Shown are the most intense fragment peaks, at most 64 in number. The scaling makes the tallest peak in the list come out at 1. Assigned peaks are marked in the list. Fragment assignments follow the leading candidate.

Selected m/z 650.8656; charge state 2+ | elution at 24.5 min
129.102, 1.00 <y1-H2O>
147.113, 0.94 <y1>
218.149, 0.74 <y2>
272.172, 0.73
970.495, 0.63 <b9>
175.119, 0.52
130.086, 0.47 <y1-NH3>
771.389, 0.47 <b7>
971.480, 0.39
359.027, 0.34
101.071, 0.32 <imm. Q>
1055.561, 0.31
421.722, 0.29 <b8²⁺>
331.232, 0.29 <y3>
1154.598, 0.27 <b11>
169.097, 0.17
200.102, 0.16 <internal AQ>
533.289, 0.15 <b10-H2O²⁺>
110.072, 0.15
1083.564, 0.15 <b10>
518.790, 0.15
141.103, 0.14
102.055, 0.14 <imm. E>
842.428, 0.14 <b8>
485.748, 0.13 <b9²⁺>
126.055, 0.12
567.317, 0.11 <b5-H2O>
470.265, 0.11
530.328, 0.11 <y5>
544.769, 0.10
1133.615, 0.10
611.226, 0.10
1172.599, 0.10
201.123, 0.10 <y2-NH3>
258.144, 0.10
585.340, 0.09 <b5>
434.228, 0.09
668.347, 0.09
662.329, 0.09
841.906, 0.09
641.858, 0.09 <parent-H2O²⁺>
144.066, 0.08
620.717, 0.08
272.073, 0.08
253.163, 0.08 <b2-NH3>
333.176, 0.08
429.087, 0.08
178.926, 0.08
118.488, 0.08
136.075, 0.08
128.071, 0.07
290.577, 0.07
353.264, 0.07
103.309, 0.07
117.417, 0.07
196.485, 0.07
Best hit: LRESVGEAQLAK (99%)
Calculated monoisotopic mass: 1299.7147 Da
Mass error: +1.5 ppm
Share of listed intensity explained: 58%
Bond coverage: 6 of 11
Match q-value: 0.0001
Source protein: Peptidase M16 inactive domain-containing protein (TGGT1_214490, S7W5N7)
Protein positions: 614-625
Protein's organism: Toxoplasma gondii
Precursor neutral mass: 1299.717 Da

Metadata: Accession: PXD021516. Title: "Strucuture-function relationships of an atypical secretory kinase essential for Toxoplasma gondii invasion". Sample organism: Toxoplasma gondii GT1. Toxoplasma gondii tachyzoites with the rhoptry kinase RON13 knocked down were compared with parental parasites. RON4 was immunoprecipitated and analysed by mass spectrometry to study the RON complex. The study aims to show how RON13 affects phosphorylation and invasion. The protease used was trypsin. The instrument in this experiment was Q Exactive Plus.